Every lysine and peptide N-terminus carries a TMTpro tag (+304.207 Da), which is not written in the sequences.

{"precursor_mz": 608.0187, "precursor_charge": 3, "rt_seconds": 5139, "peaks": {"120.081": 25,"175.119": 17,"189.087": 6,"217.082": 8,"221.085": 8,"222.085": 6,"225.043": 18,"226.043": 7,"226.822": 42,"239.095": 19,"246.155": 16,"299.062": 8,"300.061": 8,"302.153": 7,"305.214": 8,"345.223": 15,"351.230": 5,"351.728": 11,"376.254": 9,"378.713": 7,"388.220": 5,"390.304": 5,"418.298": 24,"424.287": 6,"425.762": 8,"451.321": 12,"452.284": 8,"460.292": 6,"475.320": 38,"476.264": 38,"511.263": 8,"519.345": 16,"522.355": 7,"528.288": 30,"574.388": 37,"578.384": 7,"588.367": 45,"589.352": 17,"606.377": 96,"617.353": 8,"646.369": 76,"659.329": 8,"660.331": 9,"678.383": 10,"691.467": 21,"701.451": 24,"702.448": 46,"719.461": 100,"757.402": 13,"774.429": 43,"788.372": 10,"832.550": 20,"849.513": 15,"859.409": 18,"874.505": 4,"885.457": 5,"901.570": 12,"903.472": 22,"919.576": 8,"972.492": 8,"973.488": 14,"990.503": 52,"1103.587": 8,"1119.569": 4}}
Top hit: LTSLLSEQGIMVAR
Est. probability: 0.99
Other possibilities: none found
Modified residues: only the fixed ones
Molecular formula: C73[13C]7H141N19[15N]2O24S
Monoisotopic mass: 1821.0355 Da
Error: -0.7 ppm
Matched intensity: 60%
Cleavages seen: 13 of 13
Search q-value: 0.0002
Measured neutral mass: 1821.034 Da
Order taken from the database: none
Fragment annotation:
* 175.119 = y_1
* 189.087 = int. TS
* 217.082 = int. SE
* 246.155 = y_2
* 302.153 = int. GIM
* 305.214 = intact tag
* 345.223 = y_3
* 390.304 = a_1
* 418.298 = b_1
* 476.264 = y_4
* 519.345 = b_2
* 578.384 = a_3
* 588.367 = b_3-H2O
* 589.352 = y_5
* 606.377 = b_3
* 646.369 = y_6
* 691.467 = a_4
* 701.451 = b_4-H2O
* 719.461 = b_4
* 757.402 = y_7-NH3
* 774.429 = y_7
* 832.550 = b_5
* 885.457 = y_8-H2O
* 901.570 = b_6-H2O
* 903.472 = y_8
* 919.576 = b_6
* 972.492 = y_9-H2O
* 990.503 = y_9
* 1103.587 = y_10
Further peaks fit a co-eluting peptide: AVVQFLAEMPGQAR, 3+, precursor 607.67. Ions: b_2 475.320, y_5 528.288, b_3 574.388, y_6 659.329, b_4 702.448, y_7 788.372, b_5 849.513, y_8 859.409

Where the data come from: Peptides were produced with trypsin as the protease. Instrument | Orbitrap Fusion Lumos.